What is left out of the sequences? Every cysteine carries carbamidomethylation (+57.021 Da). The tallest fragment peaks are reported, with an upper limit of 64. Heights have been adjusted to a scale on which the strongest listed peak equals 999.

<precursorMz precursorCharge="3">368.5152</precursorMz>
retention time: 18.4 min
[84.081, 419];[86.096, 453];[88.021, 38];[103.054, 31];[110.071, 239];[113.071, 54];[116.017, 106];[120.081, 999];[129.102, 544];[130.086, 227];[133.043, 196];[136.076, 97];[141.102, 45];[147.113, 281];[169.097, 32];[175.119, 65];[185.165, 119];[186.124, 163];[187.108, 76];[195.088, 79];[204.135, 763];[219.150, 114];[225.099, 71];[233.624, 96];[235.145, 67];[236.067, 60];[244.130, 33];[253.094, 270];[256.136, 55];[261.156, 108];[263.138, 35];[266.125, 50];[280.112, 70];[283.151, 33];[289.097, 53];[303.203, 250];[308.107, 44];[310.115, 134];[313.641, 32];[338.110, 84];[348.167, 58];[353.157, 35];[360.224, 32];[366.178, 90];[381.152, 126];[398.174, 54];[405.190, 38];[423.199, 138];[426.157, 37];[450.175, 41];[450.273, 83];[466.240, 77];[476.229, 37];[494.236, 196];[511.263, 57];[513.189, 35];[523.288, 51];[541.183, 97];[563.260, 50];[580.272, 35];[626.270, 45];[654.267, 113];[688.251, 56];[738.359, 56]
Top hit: LDHGACFVGK
Match probability: 0.99
Alternative assignments: -
Molecular formula: C48H74N14O14S
Calculated mass: 1102.5230 Da
Precursor mass error: +0.7 ppm
Share of listed intensity explained: 78%
Cleavages seen: 7 of 9
Organism: Toxoplasma gondii
Observed mass: 1102.524 Da
Order taken from the database: L1-H3
Peak labels:
[84.081, 419] [imm(K-17)];[86.096, 453] [imm(L/I)];[88.021, 38] [?];[103.054, 31] [?];[110.071, 239] [imm(H)];[113.071, 54] [?];[116.017, 106] [?];[120.081, 999] [imm(F)];[129.102, 544] [y1-18];[130.086, 227] [y1-17];[133.043, 196] [imm(C(cam))];[136.076, 97] [?];[141.102, 45] [?];[147.113, 281] [y1];[169.097, 32] [?];[175.119, 65] [?];[185.165, 119] [?];[186.124, 163] [y2-18];[187.108, 76] [y2-17];[195.088, 79] [internal HG];[204.135, 763] [y2];[219.150, 114] [?];[225.099, 71] [internal DH-28];[233.624, 96] [?];[235.145, 67] [?];[236.067, 60] [?];[244.130, 33] [?];[253.094, 270] [internal DH];[256.136, 55] [?];[261.156, 108] [?];[263.138, 35] [?];[266.125, 50] [internal HGA];[280.112, 70] [internal CF-28];[283.151, 33] [?];[289.097, 53] [internal GAC];[303.203, 250] [y3];[308.107, 44] [internal CF];[310.115, 134] [internal DHG];[313.641, 32] [?];[338.110, 84] [?];[348.167, 58] [b3-18];[353.157, 35] [?];[360.224, 32] [?];[366.178, 90] [b3];[381.152, 126] [internal DHGA];[398.174, 54] [?];[405.190, 38] [b4-18];[423.199, 138] [b4];[426.157, 37] [internal HGAC];[450.175, 41] [?];[450.273, 83] [y4];[466.240, 77] [a5];[476.229, 37] [b5-18];[494.236, 196] [b5];[511.263, 57] [?];[513.189, 35] [?];[523.288, 51] [?];[541.183, 97] [?];[563.260, 50] [?];[580.272, 35] [?];[626.270, 45] [a6];[654.267, 113] [b6];[688.251, 56] [?];[738.359, 56] [y7]

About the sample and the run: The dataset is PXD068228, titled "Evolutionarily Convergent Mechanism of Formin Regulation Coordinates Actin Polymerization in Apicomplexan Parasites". This one is from Toxoplasma gondii ME49. Sample conditions: strain: ME49; extract: in-gel tryptic digest. Digestion protease: trypsin. Mass spectrometer: Orbitrap Eclipse.